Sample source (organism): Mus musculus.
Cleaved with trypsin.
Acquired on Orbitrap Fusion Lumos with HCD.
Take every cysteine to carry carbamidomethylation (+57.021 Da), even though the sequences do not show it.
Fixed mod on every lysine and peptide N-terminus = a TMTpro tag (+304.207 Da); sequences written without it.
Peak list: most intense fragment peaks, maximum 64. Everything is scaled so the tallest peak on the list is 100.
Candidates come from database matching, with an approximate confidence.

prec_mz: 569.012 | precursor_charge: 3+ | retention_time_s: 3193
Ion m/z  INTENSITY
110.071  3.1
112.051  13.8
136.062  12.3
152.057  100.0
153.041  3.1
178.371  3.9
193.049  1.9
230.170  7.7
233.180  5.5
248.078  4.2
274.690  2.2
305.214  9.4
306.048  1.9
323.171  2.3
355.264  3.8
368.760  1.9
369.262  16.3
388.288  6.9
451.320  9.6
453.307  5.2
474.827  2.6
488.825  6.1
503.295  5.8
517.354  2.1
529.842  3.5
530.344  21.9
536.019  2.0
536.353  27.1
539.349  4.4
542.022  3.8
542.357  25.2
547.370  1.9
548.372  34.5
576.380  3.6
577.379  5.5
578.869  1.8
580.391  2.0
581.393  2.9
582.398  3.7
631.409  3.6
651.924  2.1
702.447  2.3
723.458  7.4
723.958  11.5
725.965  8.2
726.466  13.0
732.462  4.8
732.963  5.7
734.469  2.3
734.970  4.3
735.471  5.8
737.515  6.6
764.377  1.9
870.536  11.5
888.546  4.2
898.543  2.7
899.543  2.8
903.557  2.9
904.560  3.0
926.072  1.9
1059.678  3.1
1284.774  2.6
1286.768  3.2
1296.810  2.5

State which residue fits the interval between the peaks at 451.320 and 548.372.
Peak-to-peak difference 97.052; matches proline (P), residue mass 97.053.

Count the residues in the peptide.
It contains 7 residues.

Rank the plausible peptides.
KPAAT(ph)PK
Assignment confidence: very strong, 99%

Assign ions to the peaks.
y2^2+ 274.690
tag ion 305.214
b1^2+ 369.262
y1 451.320
b3^2+ 453.307
b4^2+ 488.825
b5-98^2+ 530.344
prec-98^3+ 536.353
y2 548.372
b6-98^2+ 578.869
y3-98 631.409
y4-98 702.447
b1 737.515
y6-98 870.536
b5-98 1059.678